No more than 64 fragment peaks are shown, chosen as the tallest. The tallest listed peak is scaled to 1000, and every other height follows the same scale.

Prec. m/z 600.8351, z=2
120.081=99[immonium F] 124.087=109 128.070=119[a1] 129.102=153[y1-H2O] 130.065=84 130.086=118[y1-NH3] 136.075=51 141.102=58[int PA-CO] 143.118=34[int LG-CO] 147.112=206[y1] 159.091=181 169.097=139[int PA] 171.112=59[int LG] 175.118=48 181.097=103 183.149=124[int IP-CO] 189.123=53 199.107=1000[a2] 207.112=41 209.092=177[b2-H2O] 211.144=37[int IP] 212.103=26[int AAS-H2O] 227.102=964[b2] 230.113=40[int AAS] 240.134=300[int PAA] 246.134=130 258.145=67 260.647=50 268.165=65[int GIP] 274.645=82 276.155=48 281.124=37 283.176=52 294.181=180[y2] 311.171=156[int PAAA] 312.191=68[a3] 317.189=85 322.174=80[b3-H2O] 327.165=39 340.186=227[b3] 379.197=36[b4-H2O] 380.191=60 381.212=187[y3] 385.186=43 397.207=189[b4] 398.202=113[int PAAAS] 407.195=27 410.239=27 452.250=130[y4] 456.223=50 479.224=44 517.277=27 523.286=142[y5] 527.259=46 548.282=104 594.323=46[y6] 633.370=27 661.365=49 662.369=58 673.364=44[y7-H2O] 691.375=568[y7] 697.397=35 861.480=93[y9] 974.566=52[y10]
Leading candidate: [Delta:H(2)C(2)]-EALGIPAAASFK [very likely, 85%]
PTMs: an acetaldehyde adduct on the N-terminus | Calculated mass: 1199.6550 Da | Bonds covered: 10 of 11 | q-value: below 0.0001 | Source protein: Bifunctional purine biosynthesis protein ATIC (ATIC, P31939) | Residues: 255-266 | Protein's organism: Homo sapiens

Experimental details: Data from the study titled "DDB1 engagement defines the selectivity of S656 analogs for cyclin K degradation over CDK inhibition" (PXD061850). The biological source of the sample is Homo sapiens. OCI-AML5 cells treated with DMSO or 8 µM S656 for 5 h, lysed in Triton X-100 buffer, trypsin digested; Q Exactive HF with FAIMS stepping six compensation voltages, m/z 540-661 window; PEAKS X Pro and DEP analysis. Peptides were generated by digestion with trypsin. Recorded with HCD fragmentation (instrument: Q Exactive HF).